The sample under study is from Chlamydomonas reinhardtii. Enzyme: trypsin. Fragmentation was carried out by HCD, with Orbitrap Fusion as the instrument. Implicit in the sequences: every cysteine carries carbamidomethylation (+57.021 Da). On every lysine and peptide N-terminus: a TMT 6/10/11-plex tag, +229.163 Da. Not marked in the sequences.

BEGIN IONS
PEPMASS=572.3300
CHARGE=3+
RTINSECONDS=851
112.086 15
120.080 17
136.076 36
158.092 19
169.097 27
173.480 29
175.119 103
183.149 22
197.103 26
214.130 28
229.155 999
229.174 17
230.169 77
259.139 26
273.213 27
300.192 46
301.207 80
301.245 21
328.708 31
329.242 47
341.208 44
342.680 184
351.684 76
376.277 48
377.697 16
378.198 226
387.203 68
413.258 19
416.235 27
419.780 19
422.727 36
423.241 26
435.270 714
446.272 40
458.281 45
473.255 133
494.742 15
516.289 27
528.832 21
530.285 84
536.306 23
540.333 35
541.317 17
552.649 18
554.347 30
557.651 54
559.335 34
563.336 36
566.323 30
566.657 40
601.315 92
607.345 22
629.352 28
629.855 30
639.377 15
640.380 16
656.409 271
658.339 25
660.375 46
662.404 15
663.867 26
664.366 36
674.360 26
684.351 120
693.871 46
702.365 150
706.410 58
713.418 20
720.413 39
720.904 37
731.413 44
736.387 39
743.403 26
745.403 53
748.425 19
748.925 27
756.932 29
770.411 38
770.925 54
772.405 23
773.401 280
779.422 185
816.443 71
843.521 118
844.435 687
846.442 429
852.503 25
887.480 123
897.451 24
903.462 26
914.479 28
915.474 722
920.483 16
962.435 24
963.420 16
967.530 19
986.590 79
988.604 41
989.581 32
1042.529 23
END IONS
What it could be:
#1 VETTADGRPLGITR [very high]
Mods: only the fixed ones
Theoretical neutral mass: 1713.9576 Da
Intensity explained: 30%
From protein: Argonaute-like protein (CHLRE_16g689647v5, A0A2K3CW87)
Species: Chlamydomonas reinhardtii
Residues the ladder does not order: P9-L10
Fragment assignments: 175.12 is y1 | 446.27 is y4 | 656.41 is y6 | 328.71 is y6++ | 435.27 is y8++ | 629.35 is y12++ | 693.87 is y13++ | 329.24 is b1 | 458.28 is b2 | 559.34 is b3 | 660.38 is b4 | 731.41 is b5 | 846.44 is b6 | 903.46 is b7 | 530.29 is b8++ | 663.87 is b11++ | 720.41 is b12++ | 770.93 is b13++ | 158.09 is y1-NH3 | 259.14 is y2-NH3 | 639.38 is y6-NH3 | 852.50 is y8-NH3 | 967.53 is y9-NH3 | 541.32 is b3-H2O | 1042.53 is b8-NH3 | 301.25 is a1 | 566.32 is precursor-H2O+++ | 566.66 is precursor-NH3+++ | 112.09 is imm(R-NH3) | 230.17 is cleaved tag | 629.86 is y12++ iso1 | 664.37 is b11++ iso1